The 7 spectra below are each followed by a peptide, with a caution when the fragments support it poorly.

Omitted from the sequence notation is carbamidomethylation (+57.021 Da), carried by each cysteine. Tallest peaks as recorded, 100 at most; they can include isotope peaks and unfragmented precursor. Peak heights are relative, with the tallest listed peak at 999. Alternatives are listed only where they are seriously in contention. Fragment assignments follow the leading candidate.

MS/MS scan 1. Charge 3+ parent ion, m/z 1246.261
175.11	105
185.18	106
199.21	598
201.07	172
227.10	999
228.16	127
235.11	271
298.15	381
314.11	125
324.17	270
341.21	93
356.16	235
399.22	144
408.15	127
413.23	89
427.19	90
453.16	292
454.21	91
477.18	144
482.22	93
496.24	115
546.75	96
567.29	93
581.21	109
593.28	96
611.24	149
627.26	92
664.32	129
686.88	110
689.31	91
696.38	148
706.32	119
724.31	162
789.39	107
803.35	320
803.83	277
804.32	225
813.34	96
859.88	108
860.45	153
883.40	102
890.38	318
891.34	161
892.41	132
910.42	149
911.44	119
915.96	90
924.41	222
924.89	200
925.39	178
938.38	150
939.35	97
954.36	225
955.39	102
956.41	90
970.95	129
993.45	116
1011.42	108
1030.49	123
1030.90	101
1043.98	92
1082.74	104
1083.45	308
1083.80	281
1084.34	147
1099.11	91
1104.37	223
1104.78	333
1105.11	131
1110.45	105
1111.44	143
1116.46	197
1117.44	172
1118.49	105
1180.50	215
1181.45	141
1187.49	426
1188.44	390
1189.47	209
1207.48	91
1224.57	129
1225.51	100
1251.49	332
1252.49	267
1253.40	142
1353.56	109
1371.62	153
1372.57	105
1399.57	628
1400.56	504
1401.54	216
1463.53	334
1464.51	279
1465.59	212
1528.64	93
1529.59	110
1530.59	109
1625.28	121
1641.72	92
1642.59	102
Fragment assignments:
175.11 y1
199.21 a2
227.10 b2
298.15 b3
399.22 a4
427.19 b4
482.22 y3
496.24 a5
581.21 y4
593.28 a6
890.38 b16-H2O^2+
954.36 y7
955.39 y7 13C
1043.98 y17^2+
1083.45 y8
1180.50 y9
1181.45 y9 13C
1251.49 y10
1252.49 y10 13C
1463.53 y12
1464.51 y12 13C
Ranked matches:
* LLAEPPEEGTLWTVNFPHLEPDAPEPEM(+15.99)VFCR: 90%
Modified residues: oxidation on M28
Chemical formula: C169H250N40O52S2
Share of listed intensity explained: 29%
Protein match: 5'-nucleotidase (Tery_1774, Q114P0)
Position in protein: 151-182
Neutral mass: 3735.761 Da

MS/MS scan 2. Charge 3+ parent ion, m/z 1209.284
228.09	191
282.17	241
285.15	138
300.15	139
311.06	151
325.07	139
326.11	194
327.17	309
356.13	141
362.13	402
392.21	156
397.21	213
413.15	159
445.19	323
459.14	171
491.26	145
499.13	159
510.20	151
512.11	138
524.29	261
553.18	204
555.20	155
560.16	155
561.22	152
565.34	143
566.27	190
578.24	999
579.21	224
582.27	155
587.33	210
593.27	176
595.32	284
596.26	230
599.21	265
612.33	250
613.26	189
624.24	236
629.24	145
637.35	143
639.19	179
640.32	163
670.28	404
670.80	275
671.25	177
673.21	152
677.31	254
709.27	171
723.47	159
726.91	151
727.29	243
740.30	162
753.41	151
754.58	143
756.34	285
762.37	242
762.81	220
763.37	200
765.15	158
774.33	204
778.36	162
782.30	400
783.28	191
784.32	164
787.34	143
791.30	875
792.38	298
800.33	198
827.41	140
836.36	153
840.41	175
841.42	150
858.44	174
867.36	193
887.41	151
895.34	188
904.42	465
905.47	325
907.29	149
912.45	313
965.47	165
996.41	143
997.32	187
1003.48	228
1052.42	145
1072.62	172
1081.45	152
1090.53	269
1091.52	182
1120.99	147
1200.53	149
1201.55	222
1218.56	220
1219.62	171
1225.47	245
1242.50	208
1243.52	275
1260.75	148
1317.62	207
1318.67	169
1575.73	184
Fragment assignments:
285.15 b3
362.13 y3
491.26 y4
499.13 b5
578.24 y5
579.21 y5 13C
670.28 b12^2+
677.31 y6
774.33 y7-NH3
782.30 b7-NH3
783.28 b7-NH3 13C
791.30 y7
792.38 y7 13C
887.41 y8-NH3
895.34 y17^2+ or b8-NH3
904.42 y8
905.47 y8 13C
912.45 b8
996.41 b9-NH3
1003.48 y9
1090.53 y10
1091.52 y10 13C
1201.55 y11-NH3
1218.56 y11
1219.62 y11 13C
1225.47 b11-NH3
1242.50 b11
1317.62 y12
1318.67 y12 13C
1575.73 y15
Ranked matches:
* VGQVDNWLTNDPLAIEAITSGNVQSVINVSENTK: 99%
Modified residues: none
Chemical formula: C156H253N43O56
Share of listed intensity explained: 40%
Protein match: Putative GAF sensor protein (Tery_3971, Q10XM8)
Position in protein: 216-249
Neutral mass: 3624.830 Da

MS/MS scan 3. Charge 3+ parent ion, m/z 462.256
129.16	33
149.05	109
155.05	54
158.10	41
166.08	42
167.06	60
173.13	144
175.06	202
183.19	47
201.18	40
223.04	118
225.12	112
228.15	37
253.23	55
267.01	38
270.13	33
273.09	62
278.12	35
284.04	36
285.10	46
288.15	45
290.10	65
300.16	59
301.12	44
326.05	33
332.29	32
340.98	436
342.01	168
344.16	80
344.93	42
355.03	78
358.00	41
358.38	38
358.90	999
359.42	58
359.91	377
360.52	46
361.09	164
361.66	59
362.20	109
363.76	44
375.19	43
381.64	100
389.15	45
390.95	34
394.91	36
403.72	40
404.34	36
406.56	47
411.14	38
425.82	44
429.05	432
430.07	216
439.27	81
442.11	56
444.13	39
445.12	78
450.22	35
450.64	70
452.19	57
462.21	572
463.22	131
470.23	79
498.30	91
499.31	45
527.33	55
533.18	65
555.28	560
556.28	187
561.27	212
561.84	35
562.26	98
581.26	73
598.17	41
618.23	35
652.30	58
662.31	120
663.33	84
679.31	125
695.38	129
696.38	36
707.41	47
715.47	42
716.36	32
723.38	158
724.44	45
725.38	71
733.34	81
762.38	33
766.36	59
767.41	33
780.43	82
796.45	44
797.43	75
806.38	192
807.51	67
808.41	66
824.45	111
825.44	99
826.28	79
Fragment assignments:
175.06 y1
270.13 b2
290.10 y2
344.16 y3-NH3
498.30 b4
555.28 b5
556.28 b5 13C
561.27 y5
652.30 b6
662.31 y6
723.38 b7
724.44 b7 13C
733.34 y7
806.38 b8-H2O
807.51 b8-H2O 13C
824.45 b8
Ranked matches:
* LRVEGPATVTADR: 99%
Modified residues: none
Chemical formula: C58H101N19O20
Share of listed intensity explained: 22%
Protein match: DNA-directed RNA polymerase subunit alpha (rpoA, Q110D1)
Position in protein: 99-111
Neutral mass: 1383.746 Da

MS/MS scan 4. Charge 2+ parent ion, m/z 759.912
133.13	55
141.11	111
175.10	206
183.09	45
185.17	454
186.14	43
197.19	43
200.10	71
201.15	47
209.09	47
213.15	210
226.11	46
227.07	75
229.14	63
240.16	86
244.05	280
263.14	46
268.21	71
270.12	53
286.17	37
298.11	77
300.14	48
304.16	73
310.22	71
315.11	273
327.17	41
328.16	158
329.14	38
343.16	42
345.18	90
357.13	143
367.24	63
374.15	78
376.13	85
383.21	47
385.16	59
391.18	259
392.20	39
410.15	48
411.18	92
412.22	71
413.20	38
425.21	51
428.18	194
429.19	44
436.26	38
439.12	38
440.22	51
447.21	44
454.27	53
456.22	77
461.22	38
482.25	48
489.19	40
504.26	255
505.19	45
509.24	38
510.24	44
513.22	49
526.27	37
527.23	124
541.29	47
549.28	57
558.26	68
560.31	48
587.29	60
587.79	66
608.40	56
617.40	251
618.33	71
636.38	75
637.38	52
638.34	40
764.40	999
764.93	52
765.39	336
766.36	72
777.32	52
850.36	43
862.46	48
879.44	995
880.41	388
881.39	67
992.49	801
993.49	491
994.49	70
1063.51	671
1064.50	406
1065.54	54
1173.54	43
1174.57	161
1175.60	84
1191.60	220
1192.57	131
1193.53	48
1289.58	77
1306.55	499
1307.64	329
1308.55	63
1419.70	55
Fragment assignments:
175.10 y1
185.17 a2
213.15 b2
286.17 y2-H2O
300.14 a3
304.16 y2
310.22 b3-H2O
328.16 b3
391.18 y3
392.20 y3 13C
428.18 a4
439.12 b4-NH3
440.22 y7^2+
456.22 b4
504.26 y4
505.19 y4 13C
509.24 b5-H2O
510.24 b5-NH3
527.23 b5
617.40 y5
618.33 y5 13C
764.40 y6
862.46 y7-NH3
879.44 y7
880.41 y7 13C
992.49 y8
993.49 y8 13C
1063.51 y9
1064.50 y9 13C
1173.54 y10-H2O
1174.57 y10-NH3
1175.60 y10-NH3 13C
1191.60 y10
1192.57 y10 13C
1289.58 y11-NH3
1306.55 y11
1307.64 y11 13C
1419.70 y12
Ranked matches:
* VLDQALDFLLSER: 99%
Modified residues: none
Chemical formula: C68H111N17O22
Share of listed intensity explained: 68%
Protein match: ABC-1 (Tery_3296, Q10ZC0)
Position in protein: 530-542
Neutral mass: 1517.809 Da

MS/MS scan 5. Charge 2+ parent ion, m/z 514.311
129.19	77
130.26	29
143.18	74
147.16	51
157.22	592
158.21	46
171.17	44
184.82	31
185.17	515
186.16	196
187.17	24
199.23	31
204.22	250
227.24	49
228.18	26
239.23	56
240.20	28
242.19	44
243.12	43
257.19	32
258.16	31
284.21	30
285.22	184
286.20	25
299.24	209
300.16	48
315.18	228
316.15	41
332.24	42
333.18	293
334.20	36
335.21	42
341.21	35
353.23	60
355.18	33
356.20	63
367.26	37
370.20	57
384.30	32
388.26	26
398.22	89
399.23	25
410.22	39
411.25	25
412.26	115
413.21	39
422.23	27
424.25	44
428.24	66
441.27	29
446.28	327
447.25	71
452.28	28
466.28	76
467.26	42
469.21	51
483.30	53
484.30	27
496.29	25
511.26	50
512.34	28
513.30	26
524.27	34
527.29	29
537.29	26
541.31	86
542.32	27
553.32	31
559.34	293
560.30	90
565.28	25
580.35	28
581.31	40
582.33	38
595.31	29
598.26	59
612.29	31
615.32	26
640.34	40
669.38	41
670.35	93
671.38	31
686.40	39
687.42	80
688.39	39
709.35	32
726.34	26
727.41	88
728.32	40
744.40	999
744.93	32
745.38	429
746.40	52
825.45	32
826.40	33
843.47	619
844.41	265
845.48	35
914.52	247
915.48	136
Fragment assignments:
147.16 y1
157.22 a2
185.17 b2
204.22 y2
284.21 b3
315.18 y3-H2O
333.18 y3
341.21 b4
428.24 y4-H2O
446.28 y4
447.25 y4 13C
452.28 b5-NH3
469.21 b5
541.31 y5-H2O
559.34 y5
560.30 y5 13C
669.38 y6-H2O
670.35 y6-NH3
671.38 y6-NH3 13C
687.42 y6
688.39 y6 13C
727.41 y7-NH3
728.32 y7-NH3 13C
744.40 y7
825.45 y8-H2O
843.47 y8
844.41 y8 13C
914.52 y9
915.48 y9 13C
Ranked matches:
* LAVGQLLEGK: 99%
Modified residues: none
Chemical formula: C46H82N12O14
Share of listed intensity explained: 61%
Protein match: SSU ribosomal protein S1P (Tery_2502, Q111W5)
Position in protein: 198-207
Neutral mass: 1026.607 Da

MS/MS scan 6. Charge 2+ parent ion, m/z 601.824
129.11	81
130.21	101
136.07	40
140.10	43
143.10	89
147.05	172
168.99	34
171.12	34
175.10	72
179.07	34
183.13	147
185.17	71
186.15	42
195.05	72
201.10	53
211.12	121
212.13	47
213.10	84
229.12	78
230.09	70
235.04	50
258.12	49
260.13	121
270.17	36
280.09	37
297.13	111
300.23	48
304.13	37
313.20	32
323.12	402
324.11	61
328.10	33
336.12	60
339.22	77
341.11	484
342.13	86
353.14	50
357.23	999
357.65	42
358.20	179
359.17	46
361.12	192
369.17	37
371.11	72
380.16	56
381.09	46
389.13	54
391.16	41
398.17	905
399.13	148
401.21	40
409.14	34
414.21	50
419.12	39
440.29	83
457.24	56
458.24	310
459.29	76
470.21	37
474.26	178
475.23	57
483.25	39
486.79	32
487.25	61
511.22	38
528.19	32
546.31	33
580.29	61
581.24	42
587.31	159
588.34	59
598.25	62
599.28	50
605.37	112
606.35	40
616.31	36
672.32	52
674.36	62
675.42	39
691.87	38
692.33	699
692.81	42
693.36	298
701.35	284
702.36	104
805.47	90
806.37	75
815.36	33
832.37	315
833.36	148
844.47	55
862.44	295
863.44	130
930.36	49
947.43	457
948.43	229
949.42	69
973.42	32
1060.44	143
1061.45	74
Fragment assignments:
129.11 y1-H2O
147.05 y1
185.17 b2
258.12 y2-H2O
380.16 b5-H2O
398.17 b5
399.13 b5 13C
470.21 y4-H2O
474.26 y9^2+
511.22 b6
528.19 y5-NH3
674.36 y6-H2O
692.33 y6
805.47 y7
930.36 y9-NH3
947.43 y9
948.43 y9 13C
Ranked matches:
* AIAAAIFGDPEK: 90%
Modified residues: none
Chemical formula: C55H87N13O17
Share of listed intensity explained: 29%
Protein match: Na-Ca exchanger/integrin-beta4 (Tery_4754, Q10VL5)
Position in protein: 2908-2919
Neutral mass: 1201.633 Da

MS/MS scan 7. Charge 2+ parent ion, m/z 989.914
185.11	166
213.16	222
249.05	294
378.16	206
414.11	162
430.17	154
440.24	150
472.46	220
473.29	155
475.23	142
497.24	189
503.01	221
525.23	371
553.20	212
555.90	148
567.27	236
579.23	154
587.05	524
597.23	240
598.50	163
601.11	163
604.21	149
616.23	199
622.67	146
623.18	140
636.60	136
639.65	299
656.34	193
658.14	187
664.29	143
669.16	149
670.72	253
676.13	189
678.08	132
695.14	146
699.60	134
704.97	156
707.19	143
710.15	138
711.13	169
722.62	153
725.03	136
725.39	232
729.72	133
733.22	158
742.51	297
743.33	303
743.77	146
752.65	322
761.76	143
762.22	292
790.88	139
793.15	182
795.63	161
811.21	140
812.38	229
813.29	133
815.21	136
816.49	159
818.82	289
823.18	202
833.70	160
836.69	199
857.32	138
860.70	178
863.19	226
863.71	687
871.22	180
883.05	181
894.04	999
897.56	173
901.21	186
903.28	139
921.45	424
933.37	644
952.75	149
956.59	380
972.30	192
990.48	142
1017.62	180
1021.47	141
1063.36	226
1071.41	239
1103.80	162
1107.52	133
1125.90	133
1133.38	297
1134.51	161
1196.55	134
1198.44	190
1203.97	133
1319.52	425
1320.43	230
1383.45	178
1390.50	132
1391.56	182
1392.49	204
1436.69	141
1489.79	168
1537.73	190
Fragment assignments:
249.05 b2
378.16 b3
497.24 a4
525.23 b4
812.38 y6
813.29 y6 13C
1021.47 b10-H2O
1383.45 y12
Ranked matches:
* TM(+15.99)EFAGETVGQMTM(+15.99)EER: 65%
* TM(+15.99)EFAGETVGQM(+15.99)TMEER: 25%
Positional isomers that this scan does not fully resolve.
Protein match: Homoaconitate hydratase family protein (Tery_2728, Q111B2)
Position in protein: 207-223
Neutral mass: 1977.813 Da

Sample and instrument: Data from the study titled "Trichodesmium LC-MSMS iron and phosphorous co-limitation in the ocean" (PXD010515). The material is from Trichodesmium erythraeum IMS101. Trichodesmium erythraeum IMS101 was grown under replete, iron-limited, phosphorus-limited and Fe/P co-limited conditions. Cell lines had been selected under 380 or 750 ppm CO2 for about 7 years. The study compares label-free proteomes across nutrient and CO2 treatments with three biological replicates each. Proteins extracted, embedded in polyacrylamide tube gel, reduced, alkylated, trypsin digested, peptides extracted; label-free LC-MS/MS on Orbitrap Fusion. The proteins underwent trypsin digestion. Analysis was carried out on Orbitrap Fusion. Fragments were measured at unit resolution, so match them within 0.5 m/z.